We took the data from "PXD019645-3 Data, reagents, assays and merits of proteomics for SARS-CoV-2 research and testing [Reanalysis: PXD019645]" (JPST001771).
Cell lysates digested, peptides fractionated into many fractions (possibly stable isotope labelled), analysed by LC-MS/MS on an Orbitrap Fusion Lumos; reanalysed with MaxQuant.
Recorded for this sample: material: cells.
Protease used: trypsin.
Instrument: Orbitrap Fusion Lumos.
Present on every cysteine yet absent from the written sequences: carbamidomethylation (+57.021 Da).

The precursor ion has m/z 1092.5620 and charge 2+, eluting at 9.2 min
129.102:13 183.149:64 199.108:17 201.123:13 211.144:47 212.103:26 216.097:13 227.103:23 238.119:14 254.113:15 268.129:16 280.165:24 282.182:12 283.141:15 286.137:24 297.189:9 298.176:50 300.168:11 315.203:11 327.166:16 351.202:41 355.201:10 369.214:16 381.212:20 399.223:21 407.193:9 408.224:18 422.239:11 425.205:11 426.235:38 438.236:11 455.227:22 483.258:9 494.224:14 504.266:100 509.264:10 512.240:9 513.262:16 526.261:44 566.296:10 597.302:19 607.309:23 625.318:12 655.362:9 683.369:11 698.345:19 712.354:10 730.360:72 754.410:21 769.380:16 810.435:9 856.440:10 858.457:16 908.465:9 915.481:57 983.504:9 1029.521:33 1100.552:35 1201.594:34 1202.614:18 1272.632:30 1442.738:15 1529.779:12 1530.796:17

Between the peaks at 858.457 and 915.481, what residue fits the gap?
Spacing 57.024 -> glycine (G), residue mass 57.021.

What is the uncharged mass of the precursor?
First m/z − 1.00728, then × 2: 2183.109 Da.

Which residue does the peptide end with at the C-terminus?
Serine (S).

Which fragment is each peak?
504.266 (y5+), 730.360 (y7+), 858.457 (y8+), 915.481 (y9+), 1029.521 (y10+), 1100.552 (y11+), 1201.594 (y12+), 1272.632 (y13+), 1442.738 (y15+), 1529.779 (y16+), 327.166 (b4+), 983.504 (b11+), 201.123 (y2-H2O+), 712.354 (y7-H2O+), 212.103 (b3-H2O+), 422.239 (b5-H2O+), 509.264 (b6-H2O+), 268.129 (PTS-H2O internal), 280.165 (PLS-H2O internal), 282.182 (APL internal), 286.137 (PTS internal), 298.176 (PLS internal), 300.168 (NGK internal), 369.214 (SAPL internal), 399.223 (PTSI internal), 425.205 (PEPT internal), 426.235 (PLSQ internal), 513.262 (PLSQS internal), 625.318 (PEPTSI internal)

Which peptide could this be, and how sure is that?
#1 ASAPLSQSGLATANGKPEPTSIS [0.99]